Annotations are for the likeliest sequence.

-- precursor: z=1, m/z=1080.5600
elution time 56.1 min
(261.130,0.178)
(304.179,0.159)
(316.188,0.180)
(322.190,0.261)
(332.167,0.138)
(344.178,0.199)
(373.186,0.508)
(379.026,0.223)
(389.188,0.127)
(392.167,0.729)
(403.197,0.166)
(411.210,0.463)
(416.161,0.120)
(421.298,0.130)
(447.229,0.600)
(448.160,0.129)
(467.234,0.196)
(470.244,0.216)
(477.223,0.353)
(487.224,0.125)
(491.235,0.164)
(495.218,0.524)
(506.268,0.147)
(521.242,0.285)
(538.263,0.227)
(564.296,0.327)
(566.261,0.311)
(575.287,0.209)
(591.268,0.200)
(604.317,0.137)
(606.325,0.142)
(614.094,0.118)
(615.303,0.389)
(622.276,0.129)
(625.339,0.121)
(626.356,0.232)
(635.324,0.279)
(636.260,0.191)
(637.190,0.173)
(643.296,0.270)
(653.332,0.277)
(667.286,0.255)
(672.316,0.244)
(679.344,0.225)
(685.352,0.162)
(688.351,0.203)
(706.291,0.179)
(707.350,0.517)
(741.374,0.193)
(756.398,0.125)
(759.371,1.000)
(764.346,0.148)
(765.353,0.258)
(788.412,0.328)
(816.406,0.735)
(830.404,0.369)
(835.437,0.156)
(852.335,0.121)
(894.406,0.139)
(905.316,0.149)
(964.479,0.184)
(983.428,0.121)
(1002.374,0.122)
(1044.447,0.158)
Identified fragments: 575.287 is y4, 759.371 is y6, 830.404 is y7, 322.190 is b3, 506.268 is b5, 653.332 is b6, 816.406 is b7, 741.374 is y6-H2O, 635.324 is b6-H2O, 625.339 is a6, 788.412 is a7, 403.197 is int APSF, 495.218 is int PSFY
Best hit: HLAPSFYFV
Reliability: 99%
Competing matches: none close
Calculated monoisotopic mass: 1079.5440 Da
Error: +8.1 ppm
Intensity explained: 29%
Bond coverage: 5 of 8
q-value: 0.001
Observed mass: 1079.553 Da
Residues whose order the peaks leave open: H1-L2, P4-S5, F8-V9
Likely also present: MLQPYMPTV (1+), giving 316.188 is y3, 373.186 is b3, 447.229 is y4, 470.244 is b4, 707.350 is y6, 764.346 is b6

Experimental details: Species of origin: Homo sapiens. Conditions of this sample: material: pancreatic islets; clinical group: non-diabetic donor; treatment: none (untreated); extract: HLA class I-bound peptides (W6/32 immunoprecipitation). The peptides under study were measured in the absence of a protease digestion step. These spectra were measured on timsTOF SCP.